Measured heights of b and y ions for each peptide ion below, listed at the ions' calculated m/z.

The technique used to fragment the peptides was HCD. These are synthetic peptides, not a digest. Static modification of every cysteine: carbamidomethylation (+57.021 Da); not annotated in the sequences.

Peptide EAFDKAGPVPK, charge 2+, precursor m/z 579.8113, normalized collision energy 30
147.113 (9.0) <y1>
201.087 (11.0) <b2>
244.166 (100.0) <y2>
348.724 (3.0) <y7^2>
406.237 (3.0) <y8^2>
463.182 (2.0) <b4>
479.771 (18.0) <y9^2>
497.308 (9.0) <y5>
515.290 (11.0) <y10^2>
568.345 (17.0) <y6>
591.277 (2.0) <b5>
662.314 (6.0) <b6>
696.440 (9.0) <y7>
719.336 (4.0) <b7>
811.467 (14.0) <y8>
915.457 (21.0) <b9>
958.536 (14.0) <y9>

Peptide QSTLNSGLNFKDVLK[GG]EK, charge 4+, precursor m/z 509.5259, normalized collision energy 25
147.113 (4.0) <y1>
216.098 (7.0) <b2>
259.650 (2.0) <y3^2>
276.155 (12.0) <y2>
316.192 (6.0) <y4^2>
317.146 (6.0) <b3>
365.727 (2.0) <y5^2>
430.230 (13.0) <b4>
449.926 (4.0) <y10^3>
468.933 (3.0) <y11^3>
487.287 (7.0) <y7^2>
497.944 (12.0) <y12^3>
518.293 (53.0) <y3>
535.958 (5.0) <y13^3>
544.273 (14.0) <b5>
560.822 (18.0) <y8^2>
573.653 (2.0) <y14^3>
587.316 (2.0) <b15^3>
607.335 (2.0) <y15^3>
617.843 (100.0) <y9^2>
630.330 (3.0) <b16^3>
631.377 (21.0) <y4>
674.385 (37.0) <y10^2>
688.326 (11.0) <b7>
702.896 (56.0) <y11^2>
730.446 (3.0) <y5>
746.412 (55.0) <y12^2>
759.402 (2.0) <b14^2>
801.410 (1.0) <b8>
803.433 (15.0) <y13^2>
845.473 (9.0) <y6>
973.568 (2.0) <y7>

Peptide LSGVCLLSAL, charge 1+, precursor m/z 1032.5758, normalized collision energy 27
201.123 (2.0) <b2>
258.145 (3.0) <b3>
290.171 (2.0) <y3>
357.213 (10.0) <b4>
403.255 (3.0) <y4>
516.339 (4.0) <y5>
517.244 (53.0) <b5>
630.328 (100.0) <b6>
676.370 (10.0) <y6>
743.412 (45.0) <b7>
830.444 (14.0) <b8>
901.481 (22.0) <b9>
919.492 (2.0) <y9>

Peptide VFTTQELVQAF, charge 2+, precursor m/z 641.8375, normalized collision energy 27
166.086 (100.0) <y1>
237.123 (46.0) <y2>
247.144 (15.0) <b2>
348.192 (6.0) <b3>
365.182 (11.0) <y3>
464.250 (5.0) <y4>
577.298 (6.0) <b5>
706.341 (18.0) <b6>
819.425 (39.0) <b7>
918.493 (21.0) <b8>
1046.552 (9.0) <b9>
1117.589 (12.0) <b10>

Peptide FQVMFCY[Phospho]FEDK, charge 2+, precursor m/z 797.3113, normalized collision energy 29
147.113 (3.0) <y1>
262.140 (5.0) <y2>
276.134 (100.0) <b2>
375.203 (36.0) <b3>
391.182 (1.0) <y3>
506.243 (4.0) <b4>
538.251 (7.0) <y4>
544.693 (6.0) <y7^2>
610.214 (2.0) <y8^2>
659.748 (1.0) <y9^2>
781.280 (10.0) <y5>
941.311 (25.0) <y6>
1088.380 (56.0) <y7>
1219.420 (72.0) <y8>
1318.488 (71.0) <y9>